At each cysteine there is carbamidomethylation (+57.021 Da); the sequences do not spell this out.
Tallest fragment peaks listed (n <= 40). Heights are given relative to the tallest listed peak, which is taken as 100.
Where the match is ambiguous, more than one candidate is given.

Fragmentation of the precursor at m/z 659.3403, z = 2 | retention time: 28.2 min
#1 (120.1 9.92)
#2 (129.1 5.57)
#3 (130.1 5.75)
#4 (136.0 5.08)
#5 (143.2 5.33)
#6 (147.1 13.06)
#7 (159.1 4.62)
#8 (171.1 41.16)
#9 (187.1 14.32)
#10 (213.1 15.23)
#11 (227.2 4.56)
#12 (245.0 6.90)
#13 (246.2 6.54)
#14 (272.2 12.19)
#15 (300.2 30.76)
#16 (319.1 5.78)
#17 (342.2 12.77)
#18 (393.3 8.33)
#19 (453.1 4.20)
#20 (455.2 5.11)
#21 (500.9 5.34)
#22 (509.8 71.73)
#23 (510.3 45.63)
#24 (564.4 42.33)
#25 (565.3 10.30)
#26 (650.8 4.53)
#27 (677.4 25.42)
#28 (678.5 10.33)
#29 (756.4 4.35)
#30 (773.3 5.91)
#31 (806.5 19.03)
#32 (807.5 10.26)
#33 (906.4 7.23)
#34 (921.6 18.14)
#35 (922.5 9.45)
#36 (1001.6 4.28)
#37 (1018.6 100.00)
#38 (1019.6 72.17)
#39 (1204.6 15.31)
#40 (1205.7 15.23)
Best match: LGEPDEIGNFVK - 0.99
Elemental formula: C59H92N14O20 | Monoisotopic mass: 1316.6612 Da | Mass error: +3.7 ppm | Intensity explained: 77% | Cleavages seen: 10 of 11 | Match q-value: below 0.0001 | Protein: Short-chain dehydrogenase/reductase SDR (Nmar_0173, A9A1U8) | Protein positions: 178-189 | Protein's organism: Nitrosopumilus maritimus | Measured neutral mass: 1316.666 Da
Annotation:
y9	1018.6
y9 isotope	1019.6
y9²⁺	509.8
y5	564.4
b2	171.1
b3	300.2
y6	677.4
y7	806.5
y8	921.6
y11	1204.6
y1	147.1
a3	272.2
y6 isotope	678.5
y5 isotope	565.3
y7 isotope	807.5
imm F	120.1
y8 isotope	922.5
y3	393.3
y2	246.2
y1-NH3	130.1
y1-H2O	129.1
y9-H2O²⁺	500.9
a2	143.2
y9-NH3	1001.6

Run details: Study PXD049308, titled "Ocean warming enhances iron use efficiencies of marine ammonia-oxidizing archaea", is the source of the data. The sample is from Nitrosopumilus maritimus SCM1. The sample: strain: SCM1; material: whole cells; medium: trace metal clean medium with 1 mM ammonia. Proteins were subjected to digestion with trypsin. MS/MS acquired on Orbitrap Fusion. MS2 resolution: low (0.5 m/z tolerance).